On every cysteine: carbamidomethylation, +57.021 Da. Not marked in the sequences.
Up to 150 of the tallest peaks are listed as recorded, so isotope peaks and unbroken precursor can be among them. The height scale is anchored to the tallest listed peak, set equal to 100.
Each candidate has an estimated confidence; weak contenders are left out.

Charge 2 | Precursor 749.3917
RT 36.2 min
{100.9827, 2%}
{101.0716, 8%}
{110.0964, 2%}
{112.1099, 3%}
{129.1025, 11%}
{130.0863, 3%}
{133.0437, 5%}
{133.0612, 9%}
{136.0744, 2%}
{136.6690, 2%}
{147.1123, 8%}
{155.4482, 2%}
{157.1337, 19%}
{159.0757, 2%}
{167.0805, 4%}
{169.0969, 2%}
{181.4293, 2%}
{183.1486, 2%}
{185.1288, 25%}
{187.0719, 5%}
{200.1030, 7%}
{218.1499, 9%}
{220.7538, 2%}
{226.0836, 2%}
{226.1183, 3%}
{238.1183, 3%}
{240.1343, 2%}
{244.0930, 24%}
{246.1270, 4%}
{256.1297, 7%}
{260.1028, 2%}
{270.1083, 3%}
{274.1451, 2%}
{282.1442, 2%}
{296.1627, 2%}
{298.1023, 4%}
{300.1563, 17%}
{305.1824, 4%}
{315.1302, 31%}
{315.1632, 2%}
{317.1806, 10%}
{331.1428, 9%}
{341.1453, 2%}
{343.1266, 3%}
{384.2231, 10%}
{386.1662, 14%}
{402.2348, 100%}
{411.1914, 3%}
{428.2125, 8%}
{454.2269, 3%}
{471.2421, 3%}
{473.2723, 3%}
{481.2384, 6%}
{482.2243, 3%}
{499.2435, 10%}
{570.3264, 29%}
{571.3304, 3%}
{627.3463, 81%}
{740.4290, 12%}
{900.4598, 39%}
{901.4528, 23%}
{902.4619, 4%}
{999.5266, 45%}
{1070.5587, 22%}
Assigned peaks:
147.11 → y1+
218.15 → y2+
305.18 → y3+
402.23 → y4+
473.27 → y5+
570.33 → y6+
627.35 → y7+
740.43 → y8+
900.46 → y9+
999.53 → y10+
1070.56 → y11+
185.13 → b2+
300.16 → b3+
428.21 → b4+
129.10 → y1-H2O+
130.09 → y1-NH3+
384.22 → y4-H2O+
282.14 → b3-H2O+
411.19 → b4-NH3+
481.24 → b5-H2O+
482.22 → b5-NH3+
157.13 → a2+
159.08 → int. SA
169.10 → int. PA
187.07 → int. AD
200.10 → int. QA
226.12 → int. GPA
238.12 → int. APS-H2O
244.09 → int. DQ
256.13 → int. APS
315.13 → int. ADQ
331.14 → int. AVC
386.17 → int. ADQA
101.07 → imm Q
133.04 → imm C(cam)
571.33 → y6+ M+1
Leading candidate: LADQAVCIGPAPSAK
Confidence: 99%
Modifications: only the fixed ones
Formula: C64H108N18O21S
Intensity explained: 84%
Cleavages seen: 13 of 14
Precursor neutral mass: 1496.769 Da

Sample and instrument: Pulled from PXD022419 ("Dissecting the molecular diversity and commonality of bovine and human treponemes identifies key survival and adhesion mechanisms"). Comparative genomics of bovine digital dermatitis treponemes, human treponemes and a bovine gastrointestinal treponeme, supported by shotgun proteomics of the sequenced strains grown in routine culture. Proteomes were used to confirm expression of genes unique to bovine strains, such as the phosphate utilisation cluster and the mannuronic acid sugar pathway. Sample details: organism: Treponema pedis; material: cell pellet. Peptides were generated by digestion with trypsin. MS/MS acquired on Q Exactive.